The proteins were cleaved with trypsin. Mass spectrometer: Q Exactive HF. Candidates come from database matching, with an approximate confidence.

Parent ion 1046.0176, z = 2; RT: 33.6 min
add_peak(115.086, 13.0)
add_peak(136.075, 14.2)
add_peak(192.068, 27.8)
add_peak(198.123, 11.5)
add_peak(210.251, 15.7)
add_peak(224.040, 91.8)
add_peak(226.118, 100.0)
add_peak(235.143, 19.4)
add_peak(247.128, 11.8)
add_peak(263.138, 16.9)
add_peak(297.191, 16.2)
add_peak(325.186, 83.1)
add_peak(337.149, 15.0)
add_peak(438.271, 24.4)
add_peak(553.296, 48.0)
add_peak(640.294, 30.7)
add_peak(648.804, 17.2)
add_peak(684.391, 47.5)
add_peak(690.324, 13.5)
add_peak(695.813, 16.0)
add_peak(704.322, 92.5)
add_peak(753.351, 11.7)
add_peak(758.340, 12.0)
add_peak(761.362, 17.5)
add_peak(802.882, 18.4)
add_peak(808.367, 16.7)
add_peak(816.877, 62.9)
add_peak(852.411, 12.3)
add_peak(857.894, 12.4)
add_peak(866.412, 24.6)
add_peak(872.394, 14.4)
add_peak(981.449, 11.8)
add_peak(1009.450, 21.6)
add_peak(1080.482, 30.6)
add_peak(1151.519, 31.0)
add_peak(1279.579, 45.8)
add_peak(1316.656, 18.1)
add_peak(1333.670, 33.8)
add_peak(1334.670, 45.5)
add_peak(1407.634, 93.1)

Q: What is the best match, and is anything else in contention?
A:
- VYAGTEHNHAAQQPQVLDI - 0.99

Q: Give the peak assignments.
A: 226.118 [int QP] | 1407.634 [b13] | 704.322 [b13++] | 325.186 [int PQV] | 816.877 [b15++] | 553.296 [int PQVLD] | 684.391 [y6] | 1279.579 [b12] | 1334.670 [y12 isotope] | 1333.670 [y12] | 1151.519 [b11] | 640.294 [b12++] | 1080.482 [b10] | 866.412 [b16++] | 438.271 [int PQVL] | 1009.450 [b9] | 235.143 [a2] | 1316.656 [y12-NH3] | 263.138 [b2] | 808.367 [b15-NH3++] | 695.813 [b13-NH3++] | 872.394 [b8] | 136.075 [imm Y] | 857.894 [b16-NH3++] | 758.340 [b7] | 247.128 [y2] | 981.449 [a9] | 198.123 [int QP-CO]